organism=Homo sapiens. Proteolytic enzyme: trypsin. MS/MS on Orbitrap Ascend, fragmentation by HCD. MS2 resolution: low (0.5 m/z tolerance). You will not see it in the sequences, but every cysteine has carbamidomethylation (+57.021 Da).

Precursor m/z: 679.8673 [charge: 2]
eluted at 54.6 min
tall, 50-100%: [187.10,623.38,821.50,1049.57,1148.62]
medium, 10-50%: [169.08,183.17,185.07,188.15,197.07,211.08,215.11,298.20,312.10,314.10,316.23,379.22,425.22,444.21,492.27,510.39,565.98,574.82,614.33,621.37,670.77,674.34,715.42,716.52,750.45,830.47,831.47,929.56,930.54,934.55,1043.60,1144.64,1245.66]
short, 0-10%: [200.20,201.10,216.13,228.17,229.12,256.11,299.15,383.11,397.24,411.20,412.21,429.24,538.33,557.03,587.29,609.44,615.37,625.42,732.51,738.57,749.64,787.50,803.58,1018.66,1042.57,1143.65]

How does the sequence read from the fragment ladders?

The precursor at m/z 679.8673, charge 2+, has a neutral mass of 1357.720 Da.

y series | from C-terminus | start H2O + H+ (19.018):
y(n) 185.07: +166.05 = an unread stretch
y(n) 379.22: +194.15 = perhaps G + H, or P + P (order unknown)
y(n) 492.27: +113.05 = L/I
y(n) 621.37: +129.10 = E
y(n) 750.45: +129.08 = E
y(n) 821.50: +71.05 = A
y(n) 934.55: +113.05 = L/I
y(n) 1049.57: +115.02 = D
y(n) 1148.62: +99.05 = V
y(n) 1245.66: +97.04 = P
Delta mass, final y ion to intact peptide (MH+): 113.07 = L/I

b series, read from the N-terminus, beginning at a proton (1.007):
b2 211.08: +210.07 = perhaps L/I + P (order unknown)
b4 425.22: +214.14 = perhaps D + V, or L/I + T (order unknown)
b5 538.33: +113.11 = L/I
b6 609.44: +71.11 = A
b7 738.57: +129.13 = E

Reading, N- to C-terminus: LPVDLAEEL[194.15 Da][166.05 Da] (unresolved stretches are given as masses). L is written for L/I.

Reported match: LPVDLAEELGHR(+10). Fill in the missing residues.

GH weighs 194.080, for the gap of 194.15.
R(+10) weighs 166.109, for the gap of 166.05.
Its calculated mass is 1357.723 Da, and the precursor gives 1357.720.

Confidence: firm
Identified fragments: 183.17 -> a2, 185.07 -> y1, 211.08 -> b2, 379.22 -> y3, 397.24 -> a4, 411.20 -> y7 2+, 425.22 -> b4, 492.27 -> y4, 510.39 -> a5, 538.33 -> b5, 565.98 -> y10-H2O 2+, 574.82 -> y10 2+, 609.44 -> b6, 614.33 -> y11-H2O 2+, 621.37 -> y5, 623.38 -> y11 2+, 670.77 -> prec-H2O 2+, 738.57 -> b7, 750.45 -> y6, 803.58 -> y7-H2O, 821.50 -> y7, 934.55 -> y8, 1049.57 -> y9, 1148.62 -> y10, 1245.66 -> y11